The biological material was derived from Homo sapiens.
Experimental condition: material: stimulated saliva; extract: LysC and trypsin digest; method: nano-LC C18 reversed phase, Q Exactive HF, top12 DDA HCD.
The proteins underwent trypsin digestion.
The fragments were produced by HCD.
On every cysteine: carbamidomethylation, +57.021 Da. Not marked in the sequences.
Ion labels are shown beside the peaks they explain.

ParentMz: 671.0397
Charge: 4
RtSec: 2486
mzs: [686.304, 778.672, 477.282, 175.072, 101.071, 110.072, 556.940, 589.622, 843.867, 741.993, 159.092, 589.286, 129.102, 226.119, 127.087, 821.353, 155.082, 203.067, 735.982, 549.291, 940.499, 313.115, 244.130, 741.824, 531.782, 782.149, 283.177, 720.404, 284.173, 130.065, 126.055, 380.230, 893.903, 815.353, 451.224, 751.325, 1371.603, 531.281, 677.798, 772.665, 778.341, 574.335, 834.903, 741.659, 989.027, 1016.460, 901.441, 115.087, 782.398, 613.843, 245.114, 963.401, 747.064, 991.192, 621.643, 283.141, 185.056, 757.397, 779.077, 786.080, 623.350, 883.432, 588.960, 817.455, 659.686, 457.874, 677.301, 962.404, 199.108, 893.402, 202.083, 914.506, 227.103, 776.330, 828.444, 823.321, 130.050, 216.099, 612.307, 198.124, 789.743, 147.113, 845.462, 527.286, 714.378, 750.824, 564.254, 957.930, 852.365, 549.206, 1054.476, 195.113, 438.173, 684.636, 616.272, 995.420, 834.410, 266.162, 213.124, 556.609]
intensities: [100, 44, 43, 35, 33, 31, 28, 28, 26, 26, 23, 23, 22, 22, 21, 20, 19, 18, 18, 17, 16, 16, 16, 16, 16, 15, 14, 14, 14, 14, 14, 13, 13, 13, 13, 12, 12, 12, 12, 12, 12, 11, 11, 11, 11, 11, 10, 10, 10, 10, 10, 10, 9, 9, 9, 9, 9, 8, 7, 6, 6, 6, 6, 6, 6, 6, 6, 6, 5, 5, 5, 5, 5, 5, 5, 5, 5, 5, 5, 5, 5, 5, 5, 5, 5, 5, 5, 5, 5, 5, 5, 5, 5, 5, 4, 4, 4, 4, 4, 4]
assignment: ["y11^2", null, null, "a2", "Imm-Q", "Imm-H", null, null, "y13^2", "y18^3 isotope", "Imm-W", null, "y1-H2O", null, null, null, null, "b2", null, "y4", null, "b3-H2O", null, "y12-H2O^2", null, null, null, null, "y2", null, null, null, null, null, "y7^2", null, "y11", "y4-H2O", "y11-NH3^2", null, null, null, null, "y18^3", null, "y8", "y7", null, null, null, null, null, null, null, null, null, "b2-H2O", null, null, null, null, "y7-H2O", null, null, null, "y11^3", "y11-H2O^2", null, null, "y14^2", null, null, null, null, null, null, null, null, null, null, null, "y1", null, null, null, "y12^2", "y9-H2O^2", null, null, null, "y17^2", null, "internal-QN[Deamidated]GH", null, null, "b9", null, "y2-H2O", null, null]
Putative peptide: DSQQN[Deamidated]GHQVWEPEEDSQHHQHK (confidence 75%); alternatively DSQQNGHQ[Deamidated]VWEPEEDSQHHQHK (confidence 10%); alternatively DSQQ[Deamidated]NGHQVWEPEEDSQHHQHK (confidence 10%)
Source protein: Repetin (RPTN, Q6XPR3)
Protein positions: 640-661
Taxon: Homo sapiens